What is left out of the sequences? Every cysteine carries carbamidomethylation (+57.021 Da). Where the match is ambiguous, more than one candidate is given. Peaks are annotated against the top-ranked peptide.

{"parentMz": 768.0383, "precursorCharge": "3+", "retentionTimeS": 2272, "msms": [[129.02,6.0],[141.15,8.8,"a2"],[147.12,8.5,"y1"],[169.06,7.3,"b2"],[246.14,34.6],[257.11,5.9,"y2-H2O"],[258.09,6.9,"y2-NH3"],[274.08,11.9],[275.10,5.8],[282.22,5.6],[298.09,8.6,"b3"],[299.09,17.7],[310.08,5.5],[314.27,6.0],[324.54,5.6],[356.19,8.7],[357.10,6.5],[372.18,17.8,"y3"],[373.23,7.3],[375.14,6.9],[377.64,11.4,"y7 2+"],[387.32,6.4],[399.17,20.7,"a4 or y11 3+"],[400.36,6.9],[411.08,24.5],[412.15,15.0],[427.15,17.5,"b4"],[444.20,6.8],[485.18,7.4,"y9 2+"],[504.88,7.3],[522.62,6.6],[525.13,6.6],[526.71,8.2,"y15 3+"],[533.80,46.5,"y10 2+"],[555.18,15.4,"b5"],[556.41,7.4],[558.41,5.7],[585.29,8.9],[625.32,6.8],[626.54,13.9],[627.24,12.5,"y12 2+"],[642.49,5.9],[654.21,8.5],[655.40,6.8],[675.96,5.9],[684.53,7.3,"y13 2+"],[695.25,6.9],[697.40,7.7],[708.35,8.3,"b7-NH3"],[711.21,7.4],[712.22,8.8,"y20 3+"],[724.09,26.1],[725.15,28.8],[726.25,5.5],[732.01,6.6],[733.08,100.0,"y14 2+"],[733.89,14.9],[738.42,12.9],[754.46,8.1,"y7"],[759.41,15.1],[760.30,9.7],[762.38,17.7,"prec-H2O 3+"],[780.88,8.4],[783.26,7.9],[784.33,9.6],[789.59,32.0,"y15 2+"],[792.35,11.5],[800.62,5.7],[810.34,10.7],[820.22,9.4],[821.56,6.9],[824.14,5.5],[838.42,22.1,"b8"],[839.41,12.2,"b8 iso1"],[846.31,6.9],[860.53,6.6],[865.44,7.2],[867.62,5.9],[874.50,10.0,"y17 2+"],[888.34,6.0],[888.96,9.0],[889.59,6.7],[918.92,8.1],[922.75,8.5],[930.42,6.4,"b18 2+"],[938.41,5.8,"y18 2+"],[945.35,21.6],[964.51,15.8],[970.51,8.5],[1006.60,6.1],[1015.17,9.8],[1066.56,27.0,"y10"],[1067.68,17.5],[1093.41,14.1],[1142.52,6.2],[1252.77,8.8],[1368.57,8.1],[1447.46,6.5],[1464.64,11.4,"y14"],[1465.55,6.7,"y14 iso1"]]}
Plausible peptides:
1. APEEQGLLPN[Deamidated]GEPSQHSSAPQK [0.98]
Modified residues: deamidation on N10
Chemical formula: C97H152N28O37
Theoretical neutral mass: 2301.0873 Da
Mass error: +2.5 ppm
Explained intensity: 42%
Backbone bonds with an ion: 14 of 21
Order not shown by the fragments: A1-P2, G6-L7, G11-E12, S14-Q15, H16-S18, P20-Q21

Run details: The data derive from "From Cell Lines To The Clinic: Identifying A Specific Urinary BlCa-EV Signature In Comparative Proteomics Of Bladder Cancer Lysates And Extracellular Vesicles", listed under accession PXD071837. The sample derives from Homo sapiens. Proteins were proteolysed with trypsin. The instrument in this experiment was Orbitrap Eclipse; ions were fragmented by HCD. Fragment tolerance: 0.5 m/z.